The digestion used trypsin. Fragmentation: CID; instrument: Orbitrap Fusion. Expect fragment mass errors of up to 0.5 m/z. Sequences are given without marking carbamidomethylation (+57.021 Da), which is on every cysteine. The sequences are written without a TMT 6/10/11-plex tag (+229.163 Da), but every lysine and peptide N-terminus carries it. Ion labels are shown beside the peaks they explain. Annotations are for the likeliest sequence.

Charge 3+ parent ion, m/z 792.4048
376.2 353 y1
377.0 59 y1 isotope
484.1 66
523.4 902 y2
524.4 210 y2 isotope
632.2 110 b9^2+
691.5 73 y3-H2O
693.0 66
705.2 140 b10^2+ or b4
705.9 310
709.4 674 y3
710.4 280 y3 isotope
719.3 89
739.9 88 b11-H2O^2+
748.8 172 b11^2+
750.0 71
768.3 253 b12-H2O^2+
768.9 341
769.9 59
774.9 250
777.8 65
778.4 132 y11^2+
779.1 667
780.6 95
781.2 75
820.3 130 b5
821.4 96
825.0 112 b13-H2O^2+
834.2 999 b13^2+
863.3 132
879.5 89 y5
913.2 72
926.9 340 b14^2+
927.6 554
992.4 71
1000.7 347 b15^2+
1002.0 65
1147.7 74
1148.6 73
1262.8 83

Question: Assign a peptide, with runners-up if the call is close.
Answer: WTSTDPTEDFSGLWFK
Reliability: very strong

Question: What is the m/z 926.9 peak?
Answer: The signal at m/z 926.9 corresponds to b14^2+, namely the first 14 residues (WTSTDPTEDFSGLW), charge 2+.

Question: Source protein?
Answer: Acyltransferase 3 domain-containing protein (PAPYR_9297, A0ABQ8U8Q0), residues 52 to 67.